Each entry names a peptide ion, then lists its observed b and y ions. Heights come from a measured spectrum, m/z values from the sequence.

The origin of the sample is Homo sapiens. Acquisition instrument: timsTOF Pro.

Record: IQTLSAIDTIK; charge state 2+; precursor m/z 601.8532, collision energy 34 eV
343.198 : 74 = b3
476.271 : 72 = y4
589.356 : 61 = y5
614.351 : 60 = b6
660.393 : 87 = y6
747.425 : 47 = y7
860.509 : 48 = y8
961.556 : 100 = y9
1089.615 : 19 = y10

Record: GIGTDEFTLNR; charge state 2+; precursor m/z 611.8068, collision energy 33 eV
228.134 : 22 = b3
289.162 : 13 = y2
329.182 : 14 = b4
402.246 : 17 = y3
444.209 : 13 = b5
503.294 : 66 = y4
573.251 : 3 = b6
650.362 : 100 = y5
720.320 : 7 = b7
779.405 : 45 = y6
821.368 : 7 = b8
894.432 : 88 = y7
934.452 : 9 = b9
995.479 : 23 = y8
1052.501 : 87 = y9

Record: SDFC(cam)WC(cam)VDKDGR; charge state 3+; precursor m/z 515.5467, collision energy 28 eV
232.140 : 50 = y2
347.167 : 59 = y3
425.198 : 100 = y7²⁺
475.262 : 58 = y4
518.237 : 56 = y8²⁺
590.289 : 26 = y5
598.253 : 50 = y9²⁺
671.787 : 11 = y10²⁺
689.358 : 58 = y6
849.388 : 43 = y7
1035.468 : 20 = y8
1195.498 : 36 = y9

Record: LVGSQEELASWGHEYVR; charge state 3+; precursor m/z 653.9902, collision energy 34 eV
213.160 : 64 = b2
274.187 : 42 = y2
437.251 : 54 = y3
517.246 : 64 = y8²⁺
552.765 : 60 = y9²⁺
566.293 : 26 = y4
609.307 : 47 = y10²⁺
673.828 : 51 = y11²⁺
703.352 : 53 = y5
738.349 : 42 = y12²⁺
760.374 : 68 = y6
802.379 : 46 = y13²⁺
845.895 : 47 = y14²⁺
874.405 : 100 = y15²⁺
923.940 : 24 = y16²⁺
946.453 : 48 = y7
1033.485 : 54 = y8
1104.522 : 35 = y9
1217.606 : 29 = y10
1346.649 : 41 = y11
1475.691 : 22 = y12

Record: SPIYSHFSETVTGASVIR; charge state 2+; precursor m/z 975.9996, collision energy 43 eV
461.239 : 88 = b4
548.271 : 81 = b5
602.362 : 55 = y6
685.330 : 69 = b6
703.410 : 60 = y7
832.399 : 74 = b7
903.526 : 100 = y9
1048.473 : 59 = b9
1403.728 : 46 = y13

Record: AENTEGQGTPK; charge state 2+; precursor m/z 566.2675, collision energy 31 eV
416.178 : 86 = b4
530.293 : 94 = y5
587.315 : 100 = y6
716.357 : 65 = y7
817.405 : 50 = y8
931.448 : 75 = y9

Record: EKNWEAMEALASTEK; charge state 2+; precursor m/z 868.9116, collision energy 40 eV
258.145 : 100 = b2
372.188 : 45 = b3
464.235 : 31 = y4
558.267 : 50 = b4
719.393 : 58 = y7
848.436 : 21 = y8
889.387 : 37 = b7
979.477 : 51 = y9
1050.514 : 55 = y10
1179.556 : 41 = y11
1202.551 : 40 = b10

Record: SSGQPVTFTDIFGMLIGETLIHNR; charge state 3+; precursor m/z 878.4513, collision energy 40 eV
360.151 : 64 = b4
426.221 : 41 = y3
457.204 : 47 = b5
526.796 : 58 = y9²⁺
539.305 : 48 = y4
556.273 : 44 = b6
583.338 : 54 = y10²⁺
652.389 : 55 = y5
657.320 : 54 = b7
750.903 : 54 = y13²⁺
753.437 : 38 = y6
864.959 : 41 = y15²⁺
882.479 : 32 = y7
905.436 : 41 = b9
915.483 : 61 = y16²⁺
939.501 : 65 = y8
989.017 : 26 = y17²⁺
1020.463 : 42 = b10
1039.541 : 53 = y18²⁺
1052.585 : 27 = y9
1089.075 : 42 = y19²⁺
1133.547 : 48 = b11
1137.601 : 100 = y20²⁺
1165.669 : 47 = y10
1230.141 : 6 = y22²⁺
1296.709 : 65 = y11
1353.731 : 16 = y12
1468.678 : 28 = b14

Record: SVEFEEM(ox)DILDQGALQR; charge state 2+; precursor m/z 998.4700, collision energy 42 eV
303.178 : 46 = y2
416.262 : 51 = y3
487.299 : 49 = y4
544.320 : 48 = y5
592.261 : 43 = b5
672.379 : 34 = y6
721.304 : 34 = b6
787.406 : 100 = y7
900.490 : 89 = y8
983.366 : 45 = b8
1096.450 : 12 = b9
1209.534 : 21 = b10
1275.636 : 33 = y11
1404.679 : 37 = y12
1533.721 : 41 = y13

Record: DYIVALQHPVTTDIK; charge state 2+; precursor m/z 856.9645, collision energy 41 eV
260.197 : 62 = y2
392.182 : 100 = b3
476.271 : 66 = y4
562.287 : 30 = b5
577.319 : 32 = y5
675.371 : 61 = b6
676.388 : 50 = y6
773.440 : 48 = y7
803.430 : 57 = b7
910.499 : 6 = y8
940.489 : 7 = b8
1038.558 : 58 = y9
1151.642 : 37 = y10
1222.679 : 45 = y11

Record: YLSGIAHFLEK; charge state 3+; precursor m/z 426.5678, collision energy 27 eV
277.155 : 61 = b2
501.274 : 51 = y9²⁺
536.308 : 57 = y4
673.367 : 100 = y5
744.404 : 39 = y6
857.488 : 69 = y7
914.509 : 45 = y8
1001.541 : 22 = y9

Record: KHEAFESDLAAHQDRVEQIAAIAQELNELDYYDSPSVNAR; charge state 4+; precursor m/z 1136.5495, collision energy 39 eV
360.199 : 39 = y3
459.267 : 43 = y4
546.299 : 38 = y5
643.352 : 62 = y6
700.328 : 33 = y12²⁺
730.384 : 30 = y7
821.871 : 48 = y14²⁺
845.411 : 44 = y8
878.413 : 30 = y15²⁺
942.934 : 100 = y16²⁺
1008.474 : 31 = y9
1128.532 : 36 = b10
1134.543 : 54 = y20²⁺
1138.556 : 25 = b20²⁺
1171.538 : 63 = y10
1230.617 : 37 = b22²⁺
1286.565 : 58 = y11
1399.649 : 28 = y12
1528.691 : 14 = y13

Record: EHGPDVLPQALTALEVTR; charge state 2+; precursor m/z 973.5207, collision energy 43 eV
267.109 : 78 = b2
324.130 : 62 = b3
617.362 : 27 = y5
635.278 : 32 = b6
688.399 : 38 = y6
748.362 : 72 = b7
789.446 : 54 = y7
845.415 : 75 = b8
973.474 : 100 = b9
973.568 : 22 = y9
1101.626 : 30 = y10
1198.679 : 98 = y11
1311.763 : 38 = y12

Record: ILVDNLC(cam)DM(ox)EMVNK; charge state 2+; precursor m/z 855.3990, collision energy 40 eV
261.156 : 80 = y2
555.314 : 64 = b5
620.307 : 100 = y5
767.343 : 82 = y6
828.428 : 63 = b7
882.370 : 79 = y7
1042.400 : 51 = y8
1155.484 : 61 = y9
1269.527 : 73 = y10
1483.623 : 91 = y12